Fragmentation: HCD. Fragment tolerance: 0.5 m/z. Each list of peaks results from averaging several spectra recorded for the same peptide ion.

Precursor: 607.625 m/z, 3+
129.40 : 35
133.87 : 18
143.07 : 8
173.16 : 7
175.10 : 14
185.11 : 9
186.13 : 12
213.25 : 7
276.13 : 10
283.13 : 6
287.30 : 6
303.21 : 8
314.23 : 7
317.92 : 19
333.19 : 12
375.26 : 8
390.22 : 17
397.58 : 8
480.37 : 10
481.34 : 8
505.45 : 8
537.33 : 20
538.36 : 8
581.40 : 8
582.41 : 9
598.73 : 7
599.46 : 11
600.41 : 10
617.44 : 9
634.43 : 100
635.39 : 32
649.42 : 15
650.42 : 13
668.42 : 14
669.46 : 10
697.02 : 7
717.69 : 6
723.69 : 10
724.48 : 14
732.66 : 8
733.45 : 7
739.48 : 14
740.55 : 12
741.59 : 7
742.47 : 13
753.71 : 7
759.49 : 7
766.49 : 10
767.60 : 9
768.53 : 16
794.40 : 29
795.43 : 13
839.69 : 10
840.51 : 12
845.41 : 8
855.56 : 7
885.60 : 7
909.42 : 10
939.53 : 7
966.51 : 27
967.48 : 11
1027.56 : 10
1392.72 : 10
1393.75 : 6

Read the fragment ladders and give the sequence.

With m/z 607.625 and charge 3+, the precursor has a neutral mass of 1819.853 Da.

The y series is read from the C-terminus and starts from water plus a proton (19.018):
y1 175.10: +156.08 = R
y2 303.21: +128.11 = K/Q
y3 390.22: +87.01 = S
y4 537.33: +147.11 = F
y5 634.43: +97.10 = P
y 794.40: +159.97 = a mass that would fit C + G
y 909.42: +115.02 = D
y 966.51: +57.09 = G
y 1392.72: +426.21 = a stretch of undetermined residues
Delta (MH+ - last y): 428.14 = a stretch of undetermined residues

b series, N-terminal residue first, counted from a proton (1.007):
b2 143.07: +142.06 = perhaps A + A
b 742.47: +599.40 = a stretch of undetermined residues
b 855.56: +113.09 = L/I
b 1027.56: +172.00 = a mass that would fit A + T, or D + G

Joining the ladders at b 143.07 and y 1392.72: 286.08 = a stretch of undetermined residues
Joining the ladders at b 742.47 and y 1392.72: 313.32 = a stretch of undetermined residues

Reading, N- to C-terminus: [gap 142.06][gap 286.08][gap 313.32]LGD[gap 159.97]PFS(K/Q)R (unresolved stretches are given as masses). L = Leu or Ile.

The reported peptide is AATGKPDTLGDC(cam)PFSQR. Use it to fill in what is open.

142.06: AA, 142.074 by calculation
286.08: TGK, 286.164 by calculation
313.32: PDT, 313.127 by calculation
159.97: C(cam), 160.031 by calculation
Peptide mass: 1819.852 Da (calculated).

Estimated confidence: 99%
Assignments: [(143.07, "b2"), (175.10, "y1"), (283.13, "b4-H2O"), (303.21, "y2"), (317.92, "y5++"), (390.22, "y3"), (505.45, "b11-H2O++"), (537.33, "y4"), (538.36, "y4 13C"), (617.44, "y5-NH3"), (634.43, "y5"), (635.39, "y5 13C"), (697.02, "y12++"), (742.47, "b8"), (794.40, "y6"), (795.43, "y6 13C"), (855.56, "b9"), (909.42, "y7"), (966.51, "y8"), (967.48, "y8 13C"), (1027.56, "b11"), (1392.72, "y12"), (1393.75, "y12 13C")]